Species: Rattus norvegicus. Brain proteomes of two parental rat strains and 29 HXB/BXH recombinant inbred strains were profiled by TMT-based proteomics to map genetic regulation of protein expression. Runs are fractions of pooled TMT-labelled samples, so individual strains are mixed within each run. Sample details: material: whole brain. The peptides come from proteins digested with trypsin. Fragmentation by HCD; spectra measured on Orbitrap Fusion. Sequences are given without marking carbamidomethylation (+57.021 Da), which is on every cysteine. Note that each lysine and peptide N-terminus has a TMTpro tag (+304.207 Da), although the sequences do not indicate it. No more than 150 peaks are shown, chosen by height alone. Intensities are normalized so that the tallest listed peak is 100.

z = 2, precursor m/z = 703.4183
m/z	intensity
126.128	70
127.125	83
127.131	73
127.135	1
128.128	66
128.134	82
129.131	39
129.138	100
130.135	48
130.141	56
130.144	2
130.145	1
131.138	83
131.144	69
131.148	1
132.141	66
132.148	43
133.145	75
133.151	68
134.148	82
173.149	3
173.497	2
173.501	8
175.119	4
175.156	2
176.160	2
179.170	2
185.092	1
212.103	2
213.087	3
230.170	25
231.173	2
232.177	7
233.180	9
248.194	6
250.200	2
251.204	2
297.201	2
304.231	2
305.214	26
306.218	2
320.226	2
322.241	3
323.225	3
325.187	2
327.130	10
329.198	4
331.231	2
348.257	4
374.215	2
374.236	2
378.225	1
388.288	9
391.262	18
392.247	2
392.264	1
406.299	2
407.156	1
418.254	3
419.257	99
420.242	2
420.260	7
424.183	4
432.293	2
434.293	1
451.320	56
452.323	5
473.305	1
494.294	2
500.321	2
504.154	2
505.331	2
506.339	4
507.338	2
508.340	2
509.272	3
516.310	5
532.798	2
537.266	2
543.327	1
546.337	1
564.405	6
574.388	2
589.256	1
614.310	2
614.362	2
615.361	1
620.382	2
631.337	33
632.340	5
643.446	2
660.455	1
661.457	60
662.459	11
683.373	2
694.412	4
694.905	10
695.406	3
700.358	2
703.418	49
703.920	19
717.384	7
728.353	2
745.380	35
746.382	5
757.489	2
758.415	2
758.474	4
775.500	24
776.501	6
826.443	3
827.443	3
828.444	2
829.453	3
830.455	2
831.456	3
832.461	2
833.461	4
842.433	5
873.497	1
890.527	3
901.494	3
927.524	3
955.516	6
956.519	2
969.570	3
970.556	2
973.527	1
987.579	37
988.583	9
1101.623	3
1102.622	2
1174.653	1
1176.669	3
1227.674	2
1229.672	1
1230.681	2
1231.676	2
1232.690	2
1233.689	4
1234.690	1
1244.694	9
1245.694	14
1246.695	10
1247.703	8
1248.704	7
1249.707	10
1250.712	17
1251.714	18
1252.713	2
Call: NPDNPLK
Assignment confidence: 99%
PTMs: only the fixed ones | Molecular formula: C50[13C]14H106N12[15N]4O18 | Error: -0.1 ppm | Matched intensity: 85% | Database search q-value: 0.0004 | Protein: Dystonin (Dst, A0A8I5ZQD4) | Taxon: Rattus norvegicus
Assigned peaks:
451.320: y1
564.405: y2
661.457: y3
775.500: y4
890.527: y5
987.579: y6
494.294: y6++
419.257: b1
516.310: b2
631.337: b3
745.380: b4
842.433: b5
955.516: b6
434.293: y1-NH3
643.446: y3-H2O
757.489: y4-H2O
758.474: y4-NH3
873.497: y5-NH3
969.570: y6-H2O
970.556: y6-NH3
614.310: b3-NH3
728.353: b4-NH3
391.262: a1
717.384: a4
927.524: a6
694.412: prec-H2O++
694.905: prec-NH3++
703.418: prec++
185.092: PD-CO internal
212.103: NP internal
213.087: PD internal
325.187: NPL internal
327.130: PDN internal
424.183: PDNP internal
537.266: PDNPL internal
305.214: tag ion
126.128: reporter
127.125: reporter
127.131: reporter
127.135: reporter
128.128: reporter
128.134: reporter
129.131: reporter
129.138: reporter
130.135: reporter
130.141: reporter
130.144: reporter
130.145: reporter
131.138: reporter
131.144: reporter
131.148: reporter
132.141: reporter
132.148: reporter
133.145: reporter
133.151: reporter
134.148: reporter
306.218: tag ion 13C
392.264: a1 13C
420.260: b1 13C
452.323: y1 13C
632.340: b3 13C
662.459: y3 13C
695.406: prec-NH3++ 13C
703.920: prec++ 13C
746.382: b4 13C
776.501: y4 13C
956.519: b6 13C
988.583: y6 13C